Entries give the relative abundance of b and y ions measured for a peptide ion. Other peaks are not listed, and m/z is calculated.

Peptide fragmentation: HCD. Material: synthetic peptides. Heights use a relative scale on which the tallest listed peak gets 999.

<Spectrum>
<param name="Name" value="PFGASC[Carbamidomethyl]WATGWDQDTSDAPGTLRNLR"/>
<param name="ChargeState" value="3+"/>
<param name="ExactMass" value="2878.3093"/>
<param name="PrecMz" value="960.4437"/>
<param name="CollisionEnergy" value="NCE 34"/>
<mz_values>175.119 245.128 288.203 302.150 373.187 402.246 460.219 463.780 499.299 556.812 620.250 650.852 772.395 829.908 922.948 926.553 951.459 997.590 1001.982 1037.501 1130.541 1210.556 1254.072 1289.591 1300.697 1318.101 1391.635</mz_values>
<intensity_values>236 283 53 507 220 64 75 129 999 62 37 398 469 81 97 87 338 523 332 440 252 188 217 44 81 336 131</intensity_values>
<assignment>"y1" "b2" "y2" "b3" "b4" "y3" "b5" "y8++" "y9++" "y10++" "b6" "y12++" "y14++" "y15++" "y16++" "y8" "y17++" "y9" "y18++" "y19++" "y20++" "y21++" "y22++" "y23++" "y12" "y24++" "y25++"</assignment>
</Spectrum>

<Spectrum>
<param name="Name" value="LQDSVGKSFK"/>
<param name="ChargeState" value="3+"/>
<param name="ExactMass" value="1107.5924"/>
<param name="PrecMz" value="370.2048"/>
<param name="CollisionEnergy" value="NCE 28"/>
<mz_values>147.113 242.150 283.668 294.181 333.203 357.177 376.719 381.213 434.232 444.209 481.751 498.261 509.308 566.330 665.398 752.430 867.457</mz_values>
<intensity_values>249 122 57 134 143 35 245 350 342 41 15 145 94 999 197 187 78</intensity_values>
<assignment>"y1" "b2" "y5++" "y2" "y6++" "b3" "y7++" "y3" "y8++" "b4" "b9++" "y9++" "y4" "y5" "y6" "y7" "y8"</assignment>
</Spectrum>

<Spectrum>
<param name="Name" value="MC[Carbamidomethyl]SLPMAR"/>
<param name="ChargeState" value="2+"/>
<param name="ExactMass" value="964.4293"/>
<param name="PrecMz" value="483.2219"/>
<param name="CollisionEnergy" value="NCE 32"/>
<mz_values>175.119 237.628 246.156 292.078 294.170 377.197 379.110 417.702 474.249 492.194 587.333 674.365 834.396</mz_values>
<intensity_values>70 59 18 210 6 28 120 65 756 4 179 999 361</intensity_values>
<assignment>"y1" "y4++" "y2" "b2" "y5++" "y3" "b3" "y7++" "y4" "b4" "y5" "y6" "y7"</assignment>
</Spectrum>

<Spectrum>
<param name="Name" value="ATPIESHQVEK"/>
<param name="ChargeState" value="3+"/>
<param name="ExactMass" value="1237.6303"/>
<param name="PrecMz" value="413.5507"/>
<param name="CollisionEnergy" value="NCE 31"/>
<mz_values>147.113 173.092 270.145 276.155 320.674 364.190 428.712 485.254 503.282 533.780 640.341 727.373 856.416 969.500</mz_values>
<intensity_values>999 758 111 227 109 217 226 431 116 426 154 319 600 274</intensity_values>
<assignment>"y1" "b2" "b3" "y2" "y5++" "y6++" "y7++" "y8++" "y4" "y9++" "y5" "y6" "y7" "y8"</assignment>
</Spectrum>